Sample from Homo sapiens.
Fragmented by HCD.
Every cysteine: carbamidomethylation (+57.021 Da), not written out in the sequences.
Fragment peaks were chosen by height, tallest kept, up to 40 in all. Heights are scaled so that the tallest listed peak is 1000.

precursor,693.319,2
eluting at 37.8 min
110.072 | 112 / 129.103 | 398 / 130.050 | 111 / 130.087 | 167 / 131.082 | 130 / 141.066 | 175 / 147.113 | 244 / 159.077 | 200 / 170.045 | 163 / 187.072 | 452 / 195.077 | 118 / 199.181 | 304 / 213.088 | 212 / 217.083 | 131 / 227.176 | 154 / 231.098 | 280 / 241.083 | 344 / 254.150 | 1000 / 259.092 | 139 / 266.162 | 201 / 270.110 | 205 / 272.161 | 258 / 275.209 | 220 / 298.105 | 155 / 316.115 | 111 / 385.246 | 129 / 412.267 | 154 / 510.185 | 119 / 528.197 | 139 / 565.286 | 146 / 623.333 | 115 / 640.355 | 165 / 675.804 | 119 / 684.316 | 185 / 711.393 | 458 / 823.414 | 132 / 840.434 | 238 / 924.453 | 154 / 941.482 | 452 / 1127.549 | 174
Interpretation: EEGETEANNHKK
Certainty: 99%
Other candidates: none
Elemental formula: C55H88N18O24; Calculated mass: 1384.6219 Da; Backbone bonds with an ion: 9 of 11; From protein: SUMO-activating enzyme subunit 2 (UBA2, Q9UBT2); Position in protein: 494-505; Taxon: Homo sapiens; Observed mass: 1384.623 Da; Stretches of unproven order: none
Interpreted peaks: y6 at 711.393, int(EG) at 187.072, y8 at 941.482, y1-H2O at 129.103, b2-H2O at 241.083, a2 at 231.098, y1 at 147.113, y7 at 840.434, y2 at 275.209, int(HK) at 266.162, int(EG-CO) at 159.077, parent-H2O^2 at 684.316, y10 at 1127.549, y1-NH3 at 130.087, y5 at 640.355, b3-H2O at 298.105, y8-NH3 at 924.453, y3 at 412.267, b2 at 259.092, b5-H2O at 528.197, y7-NH3 at 823.414, y5-NH3 at 623.333, H immonium at 110.072, b3 at 316.115